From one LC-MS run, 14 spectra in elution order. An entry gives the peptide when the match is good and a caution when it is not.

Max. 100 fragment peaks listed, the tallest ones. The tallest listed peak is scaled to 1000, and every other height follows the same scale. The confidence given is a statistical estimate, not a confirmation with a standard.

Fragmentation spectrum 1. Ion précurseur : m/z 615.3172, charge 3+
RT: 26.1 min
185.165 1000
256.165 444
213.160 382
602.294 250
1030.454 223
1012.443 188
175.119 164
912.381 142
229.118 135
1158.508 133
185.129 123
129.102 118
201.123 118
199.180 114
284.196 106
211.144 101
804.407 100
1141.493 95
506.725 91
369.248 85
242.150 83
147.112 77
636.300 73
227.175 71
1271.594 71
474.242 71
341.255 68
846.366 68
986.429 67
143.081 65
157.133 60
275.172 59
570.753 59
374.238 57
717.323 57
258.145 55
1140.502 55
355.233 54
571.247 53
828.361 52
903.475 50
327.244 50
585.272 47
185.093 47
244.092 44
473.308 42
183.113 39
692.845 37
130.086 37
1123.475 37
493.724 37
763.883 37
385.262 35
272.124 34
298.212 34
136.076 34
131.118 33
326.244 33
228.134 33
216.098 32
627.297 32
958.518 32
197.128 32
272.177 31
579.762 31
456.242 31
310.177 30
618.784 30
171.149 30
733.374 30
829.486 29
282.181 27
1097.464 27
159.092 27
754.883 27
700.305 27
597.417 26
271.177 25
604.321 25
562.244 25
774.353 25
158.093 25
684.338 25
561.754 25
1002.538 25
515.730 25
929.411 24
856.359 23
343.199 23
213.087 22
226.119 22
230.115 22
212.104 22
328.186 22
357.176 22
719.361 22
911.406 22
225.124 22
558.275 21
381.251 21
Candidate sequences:
#1 TLKATGLQEGTEYEFR via the M+1 peak, probability 0.25
Matched peaks: 175.12 -> y1 | 226.12 -> y3^2 | 1030.45 -> y8 | 515.73 -> y8^2 | 1158.51 -> y9 | 579.76 -> y9^2 | 1271.59 -> y10 | 636.30 -> y10^2 | 158.09 -> y1-NH3 | 1012.44 -> y8-H2O | 506.73 -> y8-H2O^2 | 1140.50 -> y9-H2O | 1141.49 -> y9-NH3 | 570.75 -> y9-H2O^2 | 571.25 -> y9-NH3^2 | 627.30 -> y10-H2O^2 | 197.13 -> b2-H2O | 136.08 -> imm(Y)

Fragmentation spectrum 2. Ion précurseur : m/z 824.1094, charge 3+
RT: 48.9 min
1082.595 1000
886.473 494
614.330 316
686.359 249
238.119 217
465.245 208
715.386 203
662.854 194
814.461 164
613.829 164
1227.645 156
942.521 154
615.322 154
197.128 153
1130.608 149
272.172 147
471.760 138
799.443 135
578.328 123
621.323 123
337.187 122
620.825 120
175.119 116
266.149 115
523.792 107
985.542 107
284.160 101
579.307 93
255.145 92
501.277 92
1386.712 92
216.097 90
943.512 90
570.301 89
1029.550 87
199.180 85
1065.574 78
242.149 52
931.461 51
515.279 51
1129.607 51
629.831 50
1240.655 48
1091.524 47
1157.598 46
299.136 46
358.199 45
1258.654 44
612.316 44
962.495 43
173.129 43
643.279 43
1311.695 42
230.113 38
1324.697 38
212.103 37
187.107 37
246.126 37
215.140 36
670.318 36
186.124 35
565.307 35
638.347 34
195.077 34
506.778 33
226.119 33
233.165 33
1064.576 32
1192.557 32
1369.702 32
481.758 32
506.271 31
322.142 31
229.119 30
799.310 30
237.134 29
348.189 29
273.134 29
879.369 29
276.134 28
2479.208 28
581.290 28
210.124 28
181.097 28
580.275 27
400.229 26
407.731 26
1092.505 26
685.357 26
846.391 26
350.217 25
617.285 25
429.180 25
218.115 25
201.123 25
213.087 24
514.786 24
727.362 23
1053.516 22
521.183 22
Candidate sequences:
#1 TLKATGLQEGTEYEFRVTAINK via the M+1 peak, probability 0.25
Matched peaks: 1240.66 -> y10 | 1369.70 -> y11 | 685.36 -> y11^2 | 215.14 -> b2 | 942.52 -> b9 | 471.76 -> b9^2 | 615.32 -> b12^2 | 962.50 -> b17^2 | 612.32 -> y10-NH3^2 | 727.36 -> y12-NH3^2 | 197.13 -> b2-H2O | 1082.60 -> b11-H2O | 212.10 -> ATG-H2O internal | 230.11 -> ATG internal

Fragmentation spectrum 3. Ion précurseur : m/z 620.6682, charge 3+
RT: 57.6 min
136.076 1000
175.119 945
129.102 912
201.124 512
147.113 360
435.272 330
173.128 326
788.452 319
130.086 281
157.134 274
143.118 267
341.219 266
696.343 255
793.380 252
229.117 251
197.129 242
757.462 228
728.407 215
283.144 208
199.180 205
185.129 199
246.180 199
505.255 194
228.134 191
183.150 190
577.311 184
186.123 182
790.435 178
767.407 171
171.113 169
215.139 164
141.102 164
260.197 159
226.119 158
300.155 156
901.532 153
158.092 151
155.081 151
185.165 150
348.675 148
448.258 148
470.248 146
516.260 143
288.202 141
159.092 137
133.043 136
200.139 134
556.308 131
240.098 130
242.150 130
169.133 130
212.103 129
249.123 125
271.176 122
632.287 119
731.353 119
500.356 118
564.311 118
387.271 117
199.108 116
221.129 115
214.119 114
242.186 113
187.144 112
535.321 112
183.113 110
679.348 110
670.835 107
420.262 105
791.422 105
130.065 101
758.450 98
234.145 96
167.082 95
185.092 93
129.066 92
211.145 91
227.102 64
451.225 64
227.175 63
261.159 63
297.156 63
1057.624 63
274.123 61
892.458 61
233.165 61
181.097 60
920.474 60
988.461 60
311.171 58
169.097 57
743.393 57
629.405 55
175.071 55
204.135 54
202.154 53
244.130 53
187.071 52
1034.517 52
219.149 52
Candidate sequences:
#1 KNC[+57.0215]IIVPNGDNVFAAVK via the M+1 peak, probability 0.85
Modified residues: carbamidomethylation on C3 | Intensity explained: 17% | Backbone bonds with an ion: 7 of 16 | Order taken from the database: K1-I4, I5-V6, G9-V12, F13-A15
Matched peaks: 147.11 -> y1 | 246.18 -> y2 | 535.32 -> y5 | 920.47 -> y9 | 1034.52 -> y10 | 516.26 -> b4 | 728.41 -> b6 | 470.25 -> b8^2 | 129.10 -> y1-H2O | 130.09 -> y1-NH3 | 226.12 -> b2-NH3 | 133.04 -> imm(C(cam))

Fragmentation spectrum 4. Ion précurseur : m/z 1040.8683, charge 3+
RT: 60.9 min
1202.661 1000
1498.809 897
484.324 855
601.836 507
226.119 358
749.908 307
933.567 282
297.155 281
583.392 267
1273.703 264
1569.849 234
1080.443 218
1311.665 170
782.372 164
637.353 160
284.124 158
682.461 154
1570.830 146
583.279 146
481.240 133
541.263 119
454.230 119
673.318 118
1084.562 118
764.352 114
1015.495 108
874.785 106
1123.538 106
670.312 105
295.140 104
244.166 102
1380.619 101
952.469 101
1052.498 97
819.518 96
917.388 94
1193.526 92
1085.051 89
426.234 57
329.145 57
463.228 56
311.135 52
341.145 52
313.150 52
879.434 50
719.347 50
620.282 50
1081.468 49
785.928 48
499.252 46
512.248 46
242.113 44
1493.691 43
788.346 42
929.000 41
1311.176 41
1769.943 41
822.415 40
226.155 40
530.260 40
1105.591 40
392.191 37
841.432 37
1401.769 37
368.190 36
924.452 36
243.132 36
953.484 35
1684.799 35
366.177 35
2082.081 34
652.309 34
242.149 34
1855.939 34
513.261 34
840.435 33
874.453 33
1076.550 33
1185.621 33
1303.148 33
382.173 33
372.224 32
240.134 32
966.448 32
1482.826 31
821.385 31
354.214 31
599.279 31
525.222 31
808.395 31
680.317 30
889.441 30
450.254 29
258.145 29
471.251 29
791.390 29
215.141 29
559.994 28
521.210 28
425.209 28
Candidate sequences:
#1 VASGPSPGEGISPQSAQAPQAPGDNHVVPVLR via the M+1 peak, probability 0.55
#2 VASGPSPGEGISPQSAQ[+0.9840]APQAPGDNHVVPVLR, probability 0.25
A deamidated peptide is hard to tell from a heavier isotope of the unmodified one.
From protein: Major vault protein (MVP, Q14764)
Matched peaks for the leading candidate: 484.32 -> y4 | 583.39 -> y5 | 682.46 -> y6 | 819.52 -> y7 | 933.57 -> y8 | 1202.66 -> y11 | 601.84 -> y11^2 | 1273.70 -> y12 | 637.35 -> y12^2 | 1401.77 -> y13 | 1498.81 -> y14 | 749.91 -> y14^2 | 1569.85 -> y15 | 1084.56 -> y21^2 | 1311.18 -> y26^2 | 258.15 -> b3 | 499.25 -> b6 | 782.37 -> b9 | 952.47 -> b11 | 240.13 -> b3-H2O | 297.16 -> b4-H2O | 481.24 -> b6-H2O | 764.35 -> b9-H2O | 821.39 -> b10-H2O | 226.12 -> PQ internal | 242.11 -> SGP internal | 284.12 -> PGE internal | 295.14 -> SPQ-H2O internal | 313.15 -> SPQ internal | 329.15 -> SGPS internal | 341.15 -> PGEG internal | 368.19 -> AQAP internal | 426.23 -> ISPQ internal | 454.23 -> PGEGI internal | 512.25 -> PQSAQ internal | 521.21 -> PGDNH internal | 541.26 -> PGEGIS internal | 583.28 -> PQSAQA internal | 620.28 -> PGDNHV internal

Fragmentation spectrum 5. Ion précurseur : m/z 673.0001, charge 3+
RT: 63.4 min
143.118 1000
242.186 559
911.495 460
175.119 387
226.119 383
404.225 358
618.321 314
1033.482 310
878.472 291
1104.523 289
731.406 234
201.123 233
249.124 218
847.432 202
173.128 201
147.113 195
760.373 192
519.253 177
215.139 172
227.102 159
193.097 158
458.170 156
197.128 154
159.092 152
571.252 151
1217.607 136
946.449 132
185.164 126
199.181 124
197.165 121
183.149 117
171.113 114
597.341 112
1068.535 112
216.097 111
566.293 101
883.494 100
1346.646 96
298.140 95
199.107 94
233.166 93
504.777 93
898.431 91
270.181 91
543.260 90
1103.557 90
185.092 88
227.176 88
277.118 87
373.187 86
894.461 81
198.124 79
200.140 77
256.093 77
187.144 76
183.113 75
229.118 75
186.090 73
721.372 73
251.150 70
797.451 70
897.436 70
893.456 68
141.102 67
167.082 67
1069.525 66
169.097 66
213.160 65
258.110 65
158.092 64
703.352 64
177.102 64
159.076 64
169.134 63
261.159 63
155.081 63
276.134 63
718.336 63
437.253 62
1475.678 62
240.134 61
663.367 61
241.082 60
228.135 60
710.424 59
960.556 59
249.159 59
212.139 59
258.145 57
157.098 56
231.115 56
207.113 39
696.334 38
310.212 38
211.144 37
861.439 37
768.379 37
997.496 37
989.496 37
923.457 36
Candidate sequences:
#1 [+57.0215]-LVGSQEELASWGHEYVR, probability 0.65
Matched peaks: 175.12 -> y1 | 437.25 -> y3 | 566.29 -> y4 | 703.35 -> y5 | 760.37 -> y6 | 946.45 -> y7 | 1033.48 -> y8 | 1104.52 -> y9 | 1217.61 -> y10 | 1346.65 -> y11 | 1475.68 -> y12 | 171.11 -> b1 | 270.18 -> b2 | 158.09 -> y1-NH3 | 143.12 -> a1 | 242.19 -> a2 | 159.09 -> imm(W)

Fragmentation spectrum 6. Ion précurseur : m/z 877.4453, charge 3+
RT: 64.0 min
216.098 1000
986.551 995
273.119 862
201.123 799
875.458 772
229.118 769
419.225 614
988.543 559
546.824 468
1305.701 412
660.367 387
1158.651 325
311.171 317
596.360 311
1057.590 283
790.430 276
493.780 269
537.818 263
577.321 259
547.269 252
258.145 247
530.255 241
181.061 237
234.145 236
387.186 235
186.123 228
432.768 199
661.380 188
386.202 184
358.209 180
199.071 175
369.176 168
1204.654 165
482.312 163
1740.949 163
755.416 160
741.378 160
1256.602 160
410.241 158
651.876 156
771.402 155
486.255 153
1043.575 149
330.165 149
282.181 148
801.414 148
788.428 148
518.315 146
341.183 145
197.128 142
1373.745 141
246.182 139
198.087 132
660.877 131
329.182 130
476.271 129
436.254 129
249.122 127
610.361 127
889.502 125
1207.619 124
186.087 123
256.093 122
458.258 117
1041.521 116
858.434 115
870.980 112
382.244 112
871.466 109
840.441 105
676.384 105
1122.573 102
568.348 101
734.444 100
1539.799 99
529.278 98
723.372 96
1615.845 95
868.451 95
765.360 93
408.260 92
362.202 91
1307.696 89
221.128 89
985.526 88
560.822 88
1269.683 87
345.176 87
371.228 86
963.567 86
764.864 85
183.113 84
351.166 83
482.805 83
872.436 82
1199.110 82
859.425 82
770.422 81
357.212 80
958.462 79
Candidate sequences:
#1 SQGLSQLYHNQSQGLLSQLQGQSK via the M+1 peak, probability 0.90
Modified residues: none | Intensity explained: 43% | Backbone bonds with an ion: 14 of 23 | From protein: Eukaryotic translation initiation factor 4 gamma 2 (EIF4G2, P78344) | Order taken from the database: S1-Q2, S5-H9, N10-Q11, S12-Q13, L19-Q20, S23-K24
Matched peaks: 234.15 -> y2 | 362.20 -> y3 | 419.23 -> y4 | 660.37 -> y6 | 788.43 -> y7 | 875.46 -> y8 | 988.54 -> y9 | 1158.65 -> y11 | 1373.75 -> y13 | 1615.85 -> y15 | 1122.57 -> y20^2 | 1207.62 -> y22^2 | 216.10 -> b2 | 273.12 -> b3 | 386.20 -> b4 | 1256.60 -> b11 | 764.86 -> b14^2 | 345.18 -> y3-NH3 | 529.28 -> y5-H2O | 530.26 -> y5-NH3 | 770.42 -> y7-H2O | 771.40 -> y7-NH3 | 858.43 -> y8-NH3 | 486.26 -> y9-NH3^2 | 1269.68 -> y12-NH3 | 868.45 -> y16-NH3^2 | 1199.11 -> y22-NH3^2 | 198.09 -> b2-H2O | 199.07 -> b2-NH3 | 256.09 -> b3-NH3 | 369.18 -> b4-NH3 | 859.43 -> b8-H2O | 358.21 -> a4 | 258.15 -> GLS internal | 311.17 -> LSQ-H2O internal | 329.18 -> LSQ internal | 371.23 -> GLLS internal | 765.36 -> b14^2+i

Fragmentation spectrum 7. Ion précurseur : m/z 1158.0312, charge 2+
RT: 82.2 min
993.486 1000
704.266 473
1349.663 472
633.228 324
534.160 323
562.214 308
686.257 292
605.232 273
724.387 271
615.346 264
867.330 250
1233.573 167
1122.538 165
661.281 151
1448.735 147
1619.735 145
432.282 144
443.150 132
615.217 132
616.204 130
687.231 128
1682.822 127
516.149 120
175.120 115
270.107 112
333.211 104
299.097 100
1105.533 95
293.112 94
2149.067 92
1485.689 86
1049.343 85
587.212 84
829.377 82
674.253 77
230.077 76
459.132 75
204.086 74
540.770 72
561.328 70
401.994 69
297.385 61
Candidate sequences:
#1 [+57.0215]-DGSC[+57.0215]GVAYVVQEPGDYEVSVK, probability 0.60
Matched peaks: 333.21 -> y3 | 432.28 -> y4 | 561.33 -> y5 | 724.39 -> y6 | 993.49 -> y9 | 1122.54 -> y10 | 1349.66 -> y12 | 1448.74 -> y13 | 1682.82 -> y15 | 230.08 -> b2 | 534.16 -> b5 | 633.23 -> b6 | 704.27 -> b7 | 867.33 -> b8 | 1233.57 -> y11-NH3 | 299.10 -> b3-H2O | 459.13 -> b4-H2O | 516.15 -> b5-H2O | 615.22 -> b6-H2O | 686.26 -> b7-H2O | 605.23 -> a6 | 270.11 -> PGD internal | 293.11 -> YE internal | 562.21 -> PGDYE internal | 661.28 -> PGDYEV internal

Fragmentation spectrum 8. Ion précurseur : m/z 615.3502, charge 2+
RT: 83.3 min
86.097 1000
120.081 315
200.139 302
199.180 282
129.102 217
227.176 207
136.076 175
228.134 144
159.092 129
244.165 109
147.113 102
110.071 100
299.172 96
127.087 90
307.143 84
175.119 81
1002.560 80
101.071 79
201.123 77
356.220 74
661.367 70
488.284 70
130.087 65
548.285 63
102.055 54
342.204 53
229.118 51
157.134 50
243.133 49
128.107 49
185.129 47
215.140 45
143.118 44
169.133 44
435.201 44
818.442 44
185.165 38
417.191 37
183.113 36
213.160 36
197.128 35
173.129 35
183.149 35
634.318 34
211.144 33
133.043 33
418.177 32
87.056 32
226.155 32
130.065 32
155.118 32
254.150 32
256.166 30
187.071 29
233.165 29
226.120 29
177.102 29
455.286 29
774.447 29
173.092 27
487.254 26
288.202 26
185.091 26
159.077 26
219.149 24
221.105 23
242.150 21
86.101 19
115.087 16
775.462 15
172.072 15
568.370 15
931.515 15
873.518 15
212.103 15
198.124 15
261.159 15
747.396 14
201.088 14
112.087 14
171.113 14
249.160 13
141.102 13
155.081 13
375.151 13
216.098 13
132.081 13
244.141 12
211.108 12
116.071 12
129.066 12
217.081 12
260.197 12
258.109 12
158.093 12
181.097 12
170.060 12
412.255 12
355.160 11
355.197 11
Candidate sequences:
#1 [+57.0215]-GLALALFGGEPK, probability 0.70
Matched peaks: 147.11 -> y1 | 244.17 -> y2 | 487.25 -> y5 | 634.32 -> y6 | 747.40 -> y7 | 818.44 -> y8 | 931.52 -> y9 | 1002.56 -> y10 | 228.13 -> b2 | 299.17 -> b3 | 412.26 -> b4 | 129.10 -> y1-H2O | 130.09 -> y1-NH3 | 226.16 -> y2-H2O | 355.20 -> y3-H2O | 87.06 -> a1 | 200.14 -> a2 | 157.13 -> LA-CO internal | 159.08 -> GE-CO internal | 185.13 -> LA internal | 187.07 -> GE internal | 233.17 -> LF-CO internal | 256.17 -> ALA internal | 261.16 -> LF internal | 86.10 -> imm(L/I) | 102.06 -> imm(E) | 120.08 -> imm(F)

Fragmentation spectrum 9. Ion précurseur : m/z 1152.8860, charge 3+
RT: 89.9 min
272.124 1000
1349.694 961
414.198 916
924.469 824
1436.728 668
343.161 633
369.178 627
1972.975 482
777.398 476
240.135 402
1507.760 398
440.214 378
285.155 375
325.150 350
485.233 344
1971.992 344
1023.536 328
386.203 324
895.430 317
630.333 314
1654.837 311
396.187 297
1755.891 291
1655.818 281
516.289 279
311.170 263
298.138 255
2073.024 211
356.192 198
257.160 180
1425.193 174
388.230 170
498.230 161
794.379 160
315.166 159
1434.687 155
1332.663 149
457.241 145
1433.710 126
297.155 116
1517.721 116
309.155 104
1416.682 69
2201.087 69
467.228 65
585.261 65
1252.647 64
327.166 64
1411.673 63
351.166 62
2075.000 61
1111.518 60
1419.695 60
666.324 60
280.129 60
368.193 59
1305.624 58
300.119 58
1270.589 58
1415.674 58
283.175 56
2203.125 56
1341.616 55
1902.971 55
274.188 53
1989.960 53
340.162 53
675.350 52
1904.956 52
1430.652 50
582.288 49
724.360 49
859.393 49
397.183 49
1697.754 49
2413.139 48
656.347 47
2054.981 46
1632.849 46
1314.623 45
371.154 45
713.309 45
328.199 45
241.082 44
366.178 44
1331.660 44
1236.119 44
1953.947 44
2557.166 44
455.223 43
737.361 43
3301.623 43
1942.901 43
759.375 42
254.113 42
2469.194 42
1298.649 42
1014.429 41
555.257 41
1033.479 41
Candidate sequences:
#1 NASLASSNNDLQVAEEQYQRLMAKVEDM[+15.9949]QR via the M+2 peak, probability 0.45
#2 NASLASSNNDLQVAEEQYQRLM[+15.9949]AKVEDMQR via the M+2 peak, probability 0.10
The peaks do not settle the modification site.
Matched peaks for the leading candidate: 397.18 -> y6^2 | 1298.65 -> y21^2 | 386.20 -> b4 | 457.24 -> b5 | 859.39 -> b9 | 1314.62 -> b13 | 1331.66 -> b24^2 | 1111.52 -> y18-H2O^2 | 368.19 -> b4-H2O | 369.18 -> b4-NH3 | 440.21 -> b5-NH3

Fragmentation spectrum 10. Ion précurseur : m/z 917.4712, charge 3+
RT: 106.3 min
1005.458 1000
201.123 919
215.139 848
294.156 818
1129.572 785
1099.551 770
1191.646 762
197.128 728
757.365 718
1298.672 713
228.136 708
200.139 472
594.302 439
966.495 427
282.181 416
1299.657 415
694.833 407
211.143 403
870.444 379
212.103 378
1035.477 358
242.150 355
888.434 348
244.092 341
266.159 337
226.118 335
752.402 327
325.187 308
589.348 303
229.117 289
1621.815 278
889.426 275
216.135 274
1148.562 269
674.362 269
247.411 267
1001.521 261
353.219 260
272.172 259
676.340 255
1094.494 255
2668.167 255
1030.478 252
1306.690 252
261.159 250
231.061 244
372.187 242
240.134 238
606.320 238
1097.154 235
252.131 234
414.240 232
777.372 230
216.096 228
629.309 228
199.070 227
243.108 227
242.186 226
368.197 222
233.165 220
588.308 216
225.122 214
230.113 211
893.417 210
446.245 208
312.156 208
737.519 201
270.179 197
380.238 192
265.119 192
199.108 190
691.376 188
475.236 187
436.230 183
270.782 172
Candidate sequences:
#1 H[+57.0215]VPVVYVDYPGPASLTQIYGTFNR, probability 0.30
#2 [+57.0215]-HVPVVYVDYPGPASLTQIYGTFNR, probability 0.05
The peaks do not settle the modification site.
Matched peaks for the leading candidate: 436.23 -> y3 | 594.30 -> y5 | 757.37 -> y6 | 870.44 -> y7 | 1099.55 -> y9 | 1299.66 -> y11 | 1621.82 -> y15 | 294.16 -> b2 | 589.35 -> b5 | 752.40 -> b6 | 966.50 -> b8 | 1129.57 -> b9 | 266.16 -> a2 | 226.12 -> GPA internal | 252.13 -> PGP internal

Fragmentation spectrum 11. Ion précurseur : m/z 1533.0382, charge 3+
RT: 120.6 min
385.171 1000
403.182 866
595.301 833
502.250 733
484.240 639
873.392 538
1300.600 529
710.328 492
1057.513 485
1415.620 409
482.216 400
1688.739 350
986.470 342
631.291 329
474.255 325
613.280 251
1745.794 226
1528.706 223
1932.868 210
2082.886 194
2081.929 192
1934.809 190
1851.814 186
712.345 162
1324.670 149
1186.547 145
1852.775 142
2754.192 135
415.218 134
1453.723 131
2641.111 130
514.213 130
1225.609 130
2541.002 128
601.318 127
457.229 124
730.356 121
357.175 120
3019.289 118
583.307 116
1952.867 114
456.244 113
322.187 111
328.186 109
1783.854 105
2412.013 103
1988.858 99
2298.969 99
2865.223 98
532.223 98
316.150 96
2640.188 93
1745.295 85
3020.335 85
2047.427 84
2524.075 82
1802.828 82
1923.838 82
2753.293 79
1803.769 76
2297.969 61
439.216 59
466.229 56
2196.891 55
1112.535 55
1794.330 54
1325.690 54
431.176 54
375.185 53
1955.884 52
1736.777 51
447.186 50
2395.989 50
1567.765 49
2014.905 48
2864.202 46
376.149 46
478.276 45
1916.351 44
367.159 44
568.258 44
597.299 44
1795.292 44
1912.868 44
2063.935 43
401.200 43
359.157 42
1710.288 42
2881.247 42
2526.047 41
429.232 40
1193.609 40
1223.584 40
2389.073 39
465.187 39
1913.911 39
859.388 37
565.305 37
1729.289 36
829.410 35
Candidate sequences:
#1 EDMALLADC[+57.0215]ALPPELRGDLWELPFPC[+57.0215]PDGFNSC[+57.0215]PDIC[+57.0215]FR via the M+3 peak, probability 0.45
#2 DKAGMAAHFQQLGPPAPGATSNVC[+57.0215]PTC[+57.0215]PMMLPNRC[+57.0215]SFSAHQR via the M+1 peak, probability 0.15
More than one peptide fits the precursor and some of the fragments.
Matched peaks for the leading candidate: 322.19 -> y2 | 482.22 -> y3 | 595.30 -> y4 | 710.33 -> y5 | 859.39 -> b8 | 1300.60 -> b12 | 465.19 -> y3-NH3 | 1952.87 -> y33-NH3^2

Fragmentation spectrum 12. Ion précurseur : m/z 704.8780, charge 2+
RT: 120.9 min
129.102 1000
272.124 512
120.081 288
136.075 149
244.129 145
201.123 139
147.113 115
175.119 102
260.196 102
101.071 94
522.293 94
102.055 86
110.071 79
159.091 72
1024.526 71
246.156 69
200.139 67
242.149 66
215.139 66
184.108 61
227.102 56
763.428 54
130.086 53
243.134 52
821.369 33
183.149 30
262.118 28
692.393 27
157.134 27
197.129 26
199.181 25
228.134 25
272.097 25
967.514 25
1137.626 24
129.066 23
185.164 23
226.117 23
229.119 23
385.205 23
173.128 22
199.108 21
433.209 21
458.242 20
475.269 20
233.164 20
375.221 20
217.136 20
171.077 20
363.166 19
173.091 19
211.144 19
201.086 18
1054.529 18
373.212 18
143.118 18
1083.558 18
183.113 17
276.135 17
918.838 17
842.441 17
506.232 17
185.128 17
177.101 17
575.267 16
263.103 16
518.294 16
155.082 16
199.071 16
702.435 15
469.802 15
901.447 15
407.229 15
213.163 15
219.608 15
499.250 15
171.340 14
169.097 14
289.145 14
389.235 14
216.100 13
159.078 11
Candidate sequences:
#1 [+57.0215]-VDLGGFAGLFDLK, probability 0.75
Matched peaks: 147.11 -> y1 | 260.20 -> y2 | 375.22 -> y3 | 522.29 -> y4 | 692.39 -> y6 | 763.43 -> y7 | 967.51 -> y9 | 1024.53 -> y10 | 1137.63 -> y11 | 272.12 -> b2 | 385.21 -> b3 | 499.25 -> b5 | 130.09 -> y1-NH3 | 373.21 -> y7-H2O^2 | 129.10 -> a1 | 244.13 -> a2 | 101.07 -> AG-CO internal | 129.07 -> AG internal | 201.12 -> DL-CO internal | 228.13 -> LGG internal | 229.12 -> DL internal | 242.15 -> AGL internal | 262.12 -> GGF internal | 263.10 -> FD internal | 276.14 -> GFA internal | 433.21 -> GLFD internal | 120.08 -> imm(F)

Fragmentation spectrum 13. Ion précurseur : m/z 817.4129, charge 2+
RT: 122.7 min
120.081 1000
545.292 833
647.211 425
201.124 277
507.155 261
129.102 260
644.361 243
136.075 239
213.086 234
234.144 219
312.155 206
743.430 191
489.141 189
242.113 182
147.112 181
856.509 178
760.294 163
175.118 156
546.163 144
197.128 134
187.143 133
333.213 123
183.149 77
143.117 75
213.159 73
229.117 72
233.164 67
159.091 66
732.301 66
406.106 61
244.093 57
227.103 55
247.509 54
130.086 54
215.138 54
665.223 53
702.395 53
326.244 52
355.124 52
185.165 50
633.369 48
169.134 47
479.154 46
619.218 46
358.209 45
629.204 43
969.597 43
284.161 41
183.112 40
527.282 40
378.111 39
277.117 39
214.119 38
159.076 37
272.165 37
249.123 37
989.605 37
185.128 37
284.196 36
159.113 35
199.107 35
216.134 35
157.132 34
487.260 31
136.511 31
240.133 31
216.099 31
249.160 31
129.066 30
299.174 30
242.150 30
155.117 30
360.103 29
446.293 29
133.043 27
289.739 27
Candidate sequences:
#1 C[+39.9949]DFTGTLIVVPDVSK, probability 0.70
Matched peaks: 147.11 -> y1 | 234.14 -> y2 | 333.21 -> y3 | 545.29 -> y5 | 644.36 -> y6 | 743.43 -> y7 | 856.51 -> y8 | 969.60 -> y9 | 406.11 -> b3 | 507.16 -> b4 | 665.22 -> b6 | 129.10 -> y1-H2O | 130.09 -> y1-NH3 | 216.13 -> y2-H2O | 527.28 -> y5-H2O | 489.14 -> b4-H2O | 546.16 -> b5-H2O | 647.21 -> b6-H2O | 760.29 -> b7-H2O | 378.11 -> a3 | 159.08 -> TG internal | 169.13 -> VP-CO internal | 185.17 -> IV-CO internal | 187.14 -> TL-CO internal | 197.13 -> VP internal | 213.09 -> PD internal | 213.16 -> IV internal | 215.14 -> TL internal | 249.12 -> FT internal | 312.16 -> VPD internal | 326.24 -> LIV internal | 120.08 -> imm(F)

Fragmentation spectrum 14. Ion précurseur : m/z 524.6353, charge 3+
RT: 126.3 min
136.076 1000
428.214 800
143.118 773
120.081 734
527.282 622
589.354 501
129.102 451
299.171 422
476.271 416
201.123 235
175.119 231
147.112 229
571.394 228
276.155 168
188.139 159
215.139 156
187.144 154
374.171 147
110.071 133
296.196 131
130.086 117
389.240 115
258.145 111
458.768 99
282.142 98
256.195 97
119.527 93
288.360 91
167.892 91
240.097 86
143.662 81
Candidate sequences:
#1 [+57.0215]-LQEVIETLLSLEK, probability 0.75
Matched peaks: 147.11 -> y1 | 276.16 -> y2 | 389.24 -> y3 | 476.27 -> y4 | 589.35 -> y5 | 299.17 -> b2 | 428.21 -> b3 | 527.28 -> b4 | 129.10 -> y1-H2O | 130.09 -> y1-NH3 | 258.15 -> y2-H2O | 282.14 -> b2-NH3 | 143.12 -> a1 | 187.14 -> TL-CO internal | 201.12 -> LS internal | 215.14 -> TL internal

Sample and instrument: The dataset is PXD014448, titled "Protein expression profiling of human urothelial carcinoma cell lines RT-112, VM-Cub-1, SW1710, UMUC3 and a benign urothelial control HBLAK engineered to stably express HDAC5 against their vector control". Source organism: Homo sapiens. The study examines how stable lentiviral overexpression of HDAC5 changes the proteome of four urothelial carcinoma cell lines (RT112, VM-Cub-1, SW1710, UM-UC-3), each compared with its vector-only control. A benign immortalized urothelial cell line (HBLAK) with vector only was included as a non-cancerous reference. Cells lysed in urea/thiourea/CHAPS buffer, proteins stacked in acrylamide gel, in-gel trypsin digestion; label-free LC-MS on Ultimate 3000 RSLC with 2 h gradient and Q Exactive Plus, data-dependent top10; MaxQuant LFQ. Sample conditions: strain: UM-UC-3; material: cultured cells; genotype: empty vector control; health: urothelial carcinoma; medium: DMEM GlutaMAX with 10% fetal calf serum. The protease used was trypsin. MS/MS fragmentation: HCD.